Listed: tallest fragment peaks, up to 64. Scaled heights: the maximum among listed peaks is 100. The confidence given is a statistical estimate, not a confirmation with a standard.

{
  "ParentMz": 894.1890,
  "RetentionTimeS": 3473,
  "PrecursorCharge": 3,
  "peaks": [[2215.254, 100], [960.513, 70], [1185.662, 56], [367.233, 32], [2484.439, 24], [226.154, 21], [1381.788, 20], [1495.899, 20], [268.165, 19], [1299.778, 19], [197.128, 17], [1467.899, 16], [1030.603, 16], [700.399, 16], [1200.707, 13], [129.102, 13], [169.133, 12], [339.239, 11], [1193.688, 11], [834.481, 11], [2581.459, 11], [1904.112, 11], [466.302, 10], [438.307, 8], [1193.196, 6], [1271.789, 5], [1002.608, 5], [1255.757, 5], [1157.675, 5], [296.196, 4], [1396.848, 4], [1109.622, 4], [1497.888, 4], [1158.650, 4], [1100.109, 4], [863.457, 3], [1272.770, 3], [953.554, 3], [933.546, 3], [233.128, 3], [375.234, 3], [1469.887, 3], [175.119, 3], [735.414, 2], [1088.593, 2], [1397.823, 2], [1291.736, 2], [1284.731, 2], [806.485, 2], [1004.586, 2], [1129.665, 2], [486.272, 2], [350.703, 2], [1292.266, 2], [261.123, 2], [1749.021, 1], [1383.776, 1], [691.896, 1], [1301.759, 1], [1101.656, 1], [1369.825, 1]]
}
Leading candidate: VPVAVPVDRPVAVPVPKPYPVEVTR (prob. 0.99)
Modified residues: none
Molecular formula: C126H206N32O32
Monoisotopic mass: 2679.5476 Da
Error: -0.9 ppm
Bond coverage: 17 of 24
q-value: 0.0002
Source protein: Tetra-peptide repeat homeobox protein 1 (100578625, A0A7M7GBH3)
Neutral mass: 2679.545 Da
Peak assignments: 169.133 is a2; 175.119 is y1; 197.128 is b2; 226.154 is PK internal; 233.128 is PY-CO internal; 261.123 is PY internal; 268.165 is PVA internal; 296.196 is b3; 339.239 is a4; 350.703 is y6(2+); 367.233 is b4; 375.234 is y3; 438.307 is a5; 466.302 is b5; 486.272 is y4-H2O; 700.399 is y6; 863.457 is y7; 933.546 is b9; 960.513 is y8; 1002.608 is a10; 1030.603 is b10; 1129.665 is b11; 1157.675 is y21(2+); 1185.662 is y10; 1200.707 is b12; 1271.789 is a13; 1284.731 is y11; 1299.778 is b13; 1381.788 is y12; 1467.899 is a15; 1495.899 is b15; 1904.112 is y17; 2215.254 is y20; 2484.439 is y23

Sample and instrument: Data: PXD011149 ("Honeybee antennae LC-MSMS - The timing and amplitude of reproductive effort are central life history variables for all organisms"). Sample species: Apis mellifera. The digesting enzyme was trypsin. Tandem mass spectra were obtained on Q Exactive.